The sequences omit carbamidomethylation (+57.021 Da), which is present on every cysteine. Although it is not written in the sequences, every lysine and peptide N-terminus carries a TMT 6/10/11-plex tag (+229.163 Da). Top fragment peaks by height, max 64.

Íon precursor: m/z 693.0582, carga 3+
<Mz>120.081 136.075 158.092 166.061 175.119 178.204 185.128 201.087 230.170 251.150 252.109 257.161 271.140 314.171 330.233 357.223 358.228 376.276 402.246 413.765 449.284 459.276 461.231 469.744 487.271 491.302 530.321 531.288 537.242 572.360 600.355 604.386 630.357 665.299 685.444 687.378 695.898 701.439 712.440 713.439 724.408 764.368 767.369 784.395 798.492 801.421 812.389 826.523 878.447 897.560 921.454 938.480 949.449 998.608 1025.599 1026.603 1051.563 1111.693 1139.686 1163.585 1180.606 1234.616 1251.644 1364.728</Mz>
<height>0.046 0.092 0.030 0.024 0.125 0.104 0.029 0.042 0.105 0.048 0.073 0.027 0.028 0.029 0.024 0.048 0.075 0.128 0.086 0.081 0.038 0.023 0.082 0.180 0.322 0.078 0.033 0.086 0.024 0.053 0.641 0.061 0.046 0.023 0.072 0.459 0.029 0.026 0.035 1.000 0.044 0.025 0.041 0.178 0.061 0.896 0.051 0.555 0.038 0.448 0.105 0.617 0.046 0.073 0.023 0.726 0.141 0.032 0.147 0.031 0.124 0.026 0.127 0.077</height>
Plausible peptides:
- QELILAEIHNGVEQVR [almost certain, 99%]
Modified residues: only the fixed ones
Molecular formula: C88[13C]4H154N25[15N]O28
Calculated monoisotopic mass: 2076.1530 Da
Error: -0.1 ppm
Share of listed intensity explained: 88%
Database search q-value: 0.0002
Protein match: Aminoacyl tRNA synthase complex-interacting multifunctional protein 1 (Aimp1, P31230)
Protein's organism: Mus musculus
Assigned peaks: 158.092: y1-NH3; 175.119: y1; 185.128: internal LA; 201.087: internal AE; 230.170: cleaved tag; 251.150: internal IH; 252.109: internal HN; 257.161: y2-NH3; 271.140: internal NGV; 314.171: internal LAE; 330.233: a1; 358.228: b1; 402.246: y3; 459.276: a2; 461.231: y8-NH3++; 469.744: y8++; 487.271: b2; 531.288: y4; 572.360: a3; 600.355: b3; 630.357: y5; 685.444: a4; 687.378: y6; 695.898: b10++; 713.439: b4; 724.408: b11++; 784.395: y7-NH3; 801.421: y7; 826.523: b5; 897.560: b6; 921.454: y8-NH3; 938.480: y8; 998.608: a7; 1026.603: b7; 1051.563: y9; 1111.693: a8; 1139.686: b8; 1163.585: y10-NH3; 1180.606: y10; 1234.616: y11-NH3; 1251.644: y11; 1364.728: y12

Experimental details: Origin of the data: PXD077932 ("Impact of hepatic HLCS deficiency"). The biological material was derived from Mus musculus. Conditions of this sample: run type: fraction series; material: liver; genotype: Hlcs floxed; time: 24 h fasted; tmt mix: eGFP-injected control and iCre-injected Hlcs liver knockout; fraction: 1. Protease for the digest: trypsin. Instrument = Orbitrap Fusion Lumos; fragmentation = HCD.